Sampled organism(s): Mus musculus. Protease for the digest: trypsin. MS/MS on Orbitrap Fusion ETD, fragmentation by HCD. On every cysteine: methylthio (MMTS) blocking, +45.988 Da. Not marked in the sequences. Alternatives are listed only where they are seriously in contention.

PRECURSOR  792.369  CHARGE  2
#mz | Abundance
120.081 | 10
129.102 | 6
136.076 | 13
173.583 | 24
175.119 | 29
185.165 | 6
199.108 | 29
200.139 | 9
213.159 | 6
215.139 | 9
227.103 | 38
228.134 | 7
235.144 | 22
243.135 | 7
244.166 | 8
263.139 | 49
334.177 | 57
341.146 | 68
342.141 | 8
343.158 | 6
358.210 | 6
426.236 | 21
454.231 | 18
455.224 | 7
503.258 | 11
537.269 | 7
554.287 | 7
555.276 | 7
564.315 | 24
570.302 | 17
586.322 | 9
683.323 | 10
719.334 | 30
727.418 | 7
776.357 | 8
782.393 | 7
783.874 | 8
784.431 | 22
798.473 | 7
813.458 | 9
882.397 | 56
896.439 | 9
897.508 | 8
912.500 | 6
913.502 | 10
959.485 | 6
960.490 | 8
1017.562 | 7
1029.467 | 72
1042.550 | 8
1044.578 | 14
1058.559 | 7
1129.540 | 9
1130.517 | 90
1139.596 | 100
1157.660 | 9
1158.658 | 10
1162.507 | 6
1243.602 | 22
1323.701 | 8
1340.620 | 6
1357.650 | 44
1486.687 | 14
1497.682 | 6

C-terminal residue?
R, that is, arginine.

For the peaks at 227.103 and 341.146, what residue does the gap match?
The step is 114.043; asparagine (N) has residue mass 114.043 and matches it.

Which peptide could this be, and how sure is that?
- PENLTFYSENVDR	0.99

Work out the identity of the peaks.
{"y9": 1130.52, "y8": 1029.47, "b3": 341.15, "y7": 882.40, "y11": 1357.65, "b2": 227.10, "y6": 719.33, "a2": 199.11, "y1": 175.12, "y10": 1243.60, "a4": 426.24, "b4": 454.23, "y12": 1486.69, "imm Y": 136.08, "y4": 503.26, "imm F": 120.08, "internal-NL-CO": 200.14, "internal-LT": 215.14, "b5-H2O": 537.27, "b5": 555.28, "internal-NL": 228.13, "y11-NH3": 1340.62}